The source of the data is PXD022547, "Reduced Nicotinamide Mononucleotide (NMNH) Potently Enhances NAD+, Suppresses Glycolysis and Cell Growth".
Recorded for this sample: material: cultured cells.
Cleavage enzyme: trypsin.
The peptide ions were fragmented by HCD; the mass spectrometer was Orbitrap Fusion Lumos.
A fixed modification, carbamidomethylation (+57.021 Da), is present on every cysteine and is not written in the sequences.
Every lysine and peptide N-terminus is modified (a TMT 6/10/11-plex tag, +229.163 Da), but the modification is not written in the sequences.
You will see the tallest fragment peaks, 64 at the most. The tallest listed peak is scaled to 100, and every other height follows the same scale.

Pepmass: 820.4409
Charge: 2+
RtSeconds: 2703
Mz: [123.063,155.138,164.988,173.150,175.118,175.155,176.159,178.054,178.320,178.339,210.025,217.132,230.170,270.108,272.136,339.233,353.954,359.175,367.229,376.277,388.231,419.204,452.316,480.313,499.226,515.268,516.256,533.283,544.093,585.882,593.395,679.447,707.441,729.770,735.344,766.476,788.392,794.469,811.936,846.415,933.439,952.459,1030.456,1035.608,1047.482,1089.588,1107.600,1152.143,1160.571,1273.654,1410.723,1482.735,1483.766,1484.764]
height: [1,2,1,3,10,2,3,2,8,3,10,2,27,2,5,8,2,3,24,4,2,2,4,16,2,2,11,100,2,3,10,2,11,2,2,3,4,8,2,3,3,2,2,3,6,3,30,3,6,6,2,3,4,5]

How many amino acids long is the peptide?
Length: 12 residues.

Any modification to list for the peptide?
No, nothing to report.

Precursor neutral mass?
It comes to 1638.867 Da, via (m/z − 1.00728) × 2.

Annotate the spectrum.
175.118  y1
533.283  y4
846.415  y7
933.439  y8
1047.482  y9
1160.571  y10
1273.654  y11
367.229  b1
480.313  b2
593.395  b3
707.441  b4
794.469  b5
1107.600  b8
272.136  y2-NH3
419.204  y3-NH3
515.268  y4-H2O
516.256  y4-NH3
1030.456  y9-NH3
1089.588  b8-H2O
339.233  a1
452.316  a2
679.447  a4
766.476  a5
811.936  precursor-NH3++
230.170  whole tag

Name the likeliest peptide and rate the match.
HLLNSPTDPFNR
Conf.: 99%

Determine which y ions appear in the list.
y1, y4, y7, y8, y9, y10 and y11.

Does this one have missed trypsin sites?
Count: 0.

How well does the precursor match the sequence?
Against the calculated m/z of 820.4413, the error is -0.5 ppm.